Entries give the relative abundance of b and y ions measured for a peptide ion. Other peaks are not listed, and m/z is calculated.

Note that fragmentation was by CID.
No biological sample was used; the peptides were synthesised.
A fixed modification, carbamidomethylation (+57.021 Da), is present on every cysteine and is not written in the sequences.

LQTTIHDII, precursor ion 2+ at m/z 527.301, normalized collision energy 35
(242.150 393) [b2]
(245.186 42) [y2]
(343.198 74) [b3]
(360.213 21) [y3]
(405.211 255) [b7 2+]
(406.729 21) [y7 2+]
(444.245 181) [b4]
(461.753 924) [b8 2+]
(470.759 96) [y8 2+]
(497.272 149) [y4]
(557.329 21) [b5]
(610.356 53) [y5]
(694.388 74) [b6]
(711.404 149) [y6]
(809.415 202) [b7]
(812.451 999) [y7]
(922.499 414) [b8]
(940.510 21) [y8]

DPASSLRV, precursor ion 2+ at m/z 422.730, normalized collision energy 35
(213.087 157) [b2]
(274.187 78) [y2]
(284.124 372) [b3]
(316.690 59) [y6 2+]
(364.190 392) [b7 2+]
(365.216 999) [y7 2+]
(371.156 215) [b4]
(387.271 137) [y3]
(458.188 39) [b5]
(474.303 333) [y4]
(561.336 588) [y5]
(571.272 39) [b6]
(632.373 313) [y6]
(727.373 118) [b7]

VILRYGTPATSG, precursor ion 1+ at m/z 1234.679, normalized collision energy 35
(432.209 420) [y5]
(482.345 999) [b4]
(533.257 40) [y6]
(590.278 90) [y7]
(645.408 350) [b5]
(702.430 300) [b6]
(753.341 280) [y8]
(803.477 689) [b7]
(900.530 120) [b8]
(909.442 350) [y9]
(971.567 260) [b9]
(1022.527 629) [y10]
(1072.615 220) [b10]
(1135.611 420) [y11]
(1159.647 579) [b11]

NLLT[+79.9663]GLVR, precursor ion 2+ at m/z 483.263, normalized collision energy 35
(175.119 150) [y1]
(228.134 300) [b2]
(274.187 170) [y2]
(313.157 30) [y5 2+]
(341.218 200) [b3]
(369.699 40) [y6 2+]
(387.271 30) [y3]
(426.241 180) [y7 2+]
(444.293 210) [y4]
(522.232 20) [b4]
(625.307 320) [y5]
(692.338 60) [b6]
(738.391 999) [y6]
(791.406 80) [b7]

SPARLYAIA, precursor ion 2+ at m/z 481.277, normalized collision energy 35
(185.092 20) [b2]
(203.139 40) [y2]
(274.176 20) [y3]
(380.211 100) [b7 2+]
(412.230 10) [b4]
(437.239 999) [y4]
(437.761 30) [y8 2+]
(525.314 20) [b5]
(688.378 60) [b6]
(759.415 190) [b7]
(872.499 20) [b8]

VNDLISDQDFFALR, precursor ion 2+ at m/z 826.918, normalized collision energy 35
(288.203 20) [y2]
(329.146 120) [b3]
(359.240 90) [y3]
(442.230 120) [b4]
(506.309 110) [y4]
(555.314 220) [b5]
(606.306 20) [y10 2+]
(642.346 40) [b6]
(653.377 70) [y5]
(662.848 10) [y11 2+]
(720.362 10) [y12 2+]
(757.373 40) [b7]
(768.404 80) [y6]
(777.383 30) [y13 2+]
(885.431 40) [b8]
(896.462 100) [y7]
(1000.458 30) [b9]
(1011.489 130) [y8]
(1098.521 999) [y9]
(1147.527 80) [b10]
(1211.605 290) [y10]
(1294.595 40) [b11]
(1324.690 40) [y11]
(1365.632 40) [b12]
(1439.717 30) [y12]
(1478.716 80) [b13]

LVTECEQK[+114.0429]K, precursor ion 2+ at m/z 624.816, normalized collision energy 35
(213.160 20) [b2]
(314.207 30) [b3]
(389.251 80) [y2]
(403.695 30) [y5 2+]
(443.250 20) [b4]
(468.216 20) [y6 2+]
(517.309 80) [y3]
(518.740 999) [y7 2+]
(551.763 40) [b8 2+]
(568.274 310) [y8 2+]
(603.281 110) [b5]
(646.352 60) [y4]
(732.323 30) [b6]
(806.383 170) [y5]
(860.382 10) [b7]
(935.425 50) [y6]
(1036.473 240) [y7]
(1102.520 90) [b8]

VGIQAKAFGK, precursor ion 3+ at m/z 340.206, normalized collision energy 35
(157.097 30) [b2]
(375.219 30) [y7 2+]
(422.240 10) [y4]
(431.761 240) [y8 2+]
(460.272 999) [y9 2+]

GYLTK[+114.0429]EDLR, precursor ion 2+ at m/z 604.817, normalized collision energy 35
(175.119 30) [y1]
(221.092 130) [b2]
(288.203 240) [y2]
(334.176 120) [b3]
(387.709 80) [y5 2+]
(403.230 150) [y3]
(403.706 20) [b6 2+]
(435.224 130) [b4]
(438.233 390) [y6 2+]
(461.219 20) [b7 2+]
(494.775 999) [y7 2+]
(517.761 10) [b8 2+]
(532.273 470) [y4]
(576.306 250) [y8 2+]
(677.362 160) [b5]
(774.410 400) [y5]
(806.404 90) [b6]
(875.458 629) [y6]
(921.431 150) [b7]
(988.542 120) [y7]
(1034.515 110) [b8]

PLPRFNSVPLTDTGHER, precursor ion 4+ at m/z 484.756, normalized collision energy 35
(211.144 60) [b2]
(300.148 60) [y5 2+]
(342.505 40) [y9 3+]
(363.208 10) [b6 2+]
(406.724 20) [b7 2+]
(408.186 20) [y7 2+]
(441.220 10) [y3]
(442.553 40) [y12 3+]
(456.259 50) [b8 2+]
(464.298 10) [b4]
(498.242 20) [y4]
(504.785 40) [b9 2+]
(513.254 240) [y9 2+]
(575.960 999) [y15 3+]
(599.290 10) [y5]
(613.655 40) [y16 3+]
(669.364 20) [b12 2+]
(812.441 10) [b7]
(815.364 20) [y7]
(911.510 20) [b8]
(1025.501 10) [y9]

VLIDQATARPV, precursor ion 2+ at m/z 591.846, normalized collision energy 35
(213.160 60) [b2]
(215.139 380) [y2]
(326.244 30) [b3]
(371.240 150) [y3]
(371.714 30) [y7 2+]
(429.227 20) [y8 2+]
(441.271 40) [b4]
(442.277 120) [y4]
(484.780 230) [b9 2+]
(485.769 130) [y9 2+]
(533.306 110) [b10 2+]
(542.311 70) [y10 2+]
(543.325 180) [y5]
(569.329 140) [b5]
(614.362 120) [y6]
(640.366 70) [b6]
(741.414 50) [b7]
(742.421 90) [y7]
(812.451 100) [b8]
(857.448 170) [y8]
(968.552 999) [b9]
(970.532 190) [y9]